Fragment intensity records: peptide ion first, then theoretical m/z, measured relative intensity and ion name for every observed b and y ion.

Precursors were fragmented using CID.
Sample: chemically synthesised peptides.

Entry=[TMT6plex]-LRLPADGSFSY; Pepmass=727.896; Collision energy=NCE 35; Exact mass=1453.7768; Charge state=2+
MZ  RA  Ion
269.113  2.0  y2
343.254  1.0  b1
390.768  2.0  b5^2
448.282  100.0  b6^2
476.793  1.0  b7^2
499.355  3.0  b2
520.309  5.0  b8^2
560.235  1.0  y5
593.843  12.0  b9^2
612.439  2.0  b3
637.359  17.0  b10^2
709.492  3.0  b4
780.529  2.0  b5
843.352  4.0  y8
895.556  11.0  b6
952.578  1.0  b7
956.436  1.0  y9
1039.610  4.0  b8
1112.537  2.0  y10
1186.678  4.0  b9

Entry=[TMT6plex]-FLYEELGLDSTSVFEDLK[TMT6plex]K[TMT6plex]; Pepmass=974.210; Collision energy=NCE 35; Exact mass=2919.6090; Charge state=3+
MZ  RA  Ion
367.270  3.0  y2^2
376.276  18.0  y1
377.239  21.0  b1
423.812  52.0  y3^2
481.326  16.0  y4^2
490.323  20.0  b2
545.847  7.0  y5^2
619.381  17.0  y6^2
653.386  19.0  b3
668.916  8.0  y7^2
712.432  12.0  y8^2
733.534  18.0  y2
762.956  7.0  y9^2
782.429  33.0  b4
806.472  100.0  y10^2
846.618  31.0  y3
863.985  30.0  y11^2
911.471  53.0  b5
920.527  17.0  y12^2
949.038  61.0  y13^2
961.645  14.0  y4
1005.580  38.0  y14^2
1024.555  38.0  b6
1070.101  18.0  y15^2
1081.577  28.0  b7
1090.687  15.0  y5
1134.622  23.0  y16^2
1194.661  20.0  b8
1216.154  44.0  y17^2
1237.756  37.0  y6
1273.177  60.0  b18^2
1309.688  41.0  b9
1336.824  10.0  y7
1396.720  5.0  b10
1423.856  10.0  y8
1497.767  3.0  b11
1524.904  4.0  y9
1584.799  1.0  b12
1611.936  5.0  y10
1683.868  4.0  b13
1726.963  5.0  y11
1830.936  1.0  b14
1897.068  2.0  y13
1959.979  4.0  b15

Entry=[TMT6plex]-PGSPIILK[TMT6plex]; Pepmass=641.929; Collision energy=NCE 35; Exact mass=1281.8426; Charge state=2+
MZ  RA  Ion
358.268  1.0  y4^2
376.276  47.0  y1
384.244  16.0  b2
471.276  57.0  b3
489.360  36.0  y2
602.444  28.0  y3
681.413  22.0  b5
715.528  6.0  y4
794.497  29.0  b6
812.581  100.0  y5
899.613  12.0  y6
907.581  27.0  b7
956.634  10.0  y7